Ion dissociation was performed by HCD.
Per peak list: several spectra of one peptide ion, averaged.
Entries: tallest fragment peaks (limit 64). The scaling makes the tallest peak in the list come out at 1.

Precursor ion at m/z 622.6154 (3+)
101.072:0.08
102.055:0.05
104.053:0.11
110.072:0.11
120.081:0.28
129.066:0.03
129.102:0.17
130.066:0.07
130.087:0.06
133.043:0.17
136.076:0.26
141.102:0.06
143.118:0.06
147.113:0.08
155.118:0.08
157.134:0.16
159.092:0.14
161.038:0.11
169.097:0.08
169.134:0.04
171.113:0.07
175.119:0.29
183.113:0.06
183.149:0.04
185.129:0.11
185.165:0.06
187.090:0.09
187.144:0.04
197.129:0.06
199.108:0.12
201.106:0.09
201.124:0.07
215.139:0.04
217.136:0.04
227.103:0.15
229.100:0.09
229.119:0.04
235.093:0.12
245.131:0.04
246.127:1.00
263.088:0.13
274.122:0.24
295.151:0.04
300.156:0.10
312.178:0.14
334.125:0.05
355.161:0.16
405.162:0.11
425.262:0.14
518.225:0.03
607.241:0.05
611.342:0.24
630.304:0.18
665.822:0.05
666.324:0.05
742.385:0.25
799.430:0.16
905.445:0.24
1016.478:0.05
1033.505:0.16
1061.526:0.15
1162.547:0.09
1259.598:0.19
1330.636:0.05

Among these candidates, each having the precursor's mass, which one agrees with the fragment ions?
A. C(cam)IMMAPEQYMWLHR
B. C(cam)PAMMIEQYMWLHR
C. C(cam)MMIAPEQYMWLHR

A, that is, C(cam)IMMAPEQYMWLHR. A count of matched b and y ions gives 15 for A, 8 for B and 13 for C.

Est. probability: 0.99
Fragment annotation:
175.119 → y1
312.178 → y2
425.262 → y3
611.342 → y4
742.385 → y5
905.445 → y6
1033.505 → y7
1162.547 → y8
1259.598 → y9
630.304 → y9(2+)
1330.636 → y10
665.822 → y10(2+)
274.122 → b2
405.162 → b3
607.241 → b5
295.151 → y2-17
1016.478 → y7-17
133.043 → a1
246.127 → a2
141.102 → AP-28 internal
169.097 → AP internal
199.108 → PE-28 internal
217.136 → IM-28 internal
227.103 → PE internal
235.093 → MM-28 internal
245.131 → IM internal
263.088 → MM internal
334.125 → MMA internal
355.161 → PEQ internal
518.225 → PEQY internal
101.072 → Q immonium
102.055 → E immonium
104.053 → M immonium
110.072 → H immonium
136.076 → Y immonium
159.092 → W immonium
666.324 → y10(2+) isotope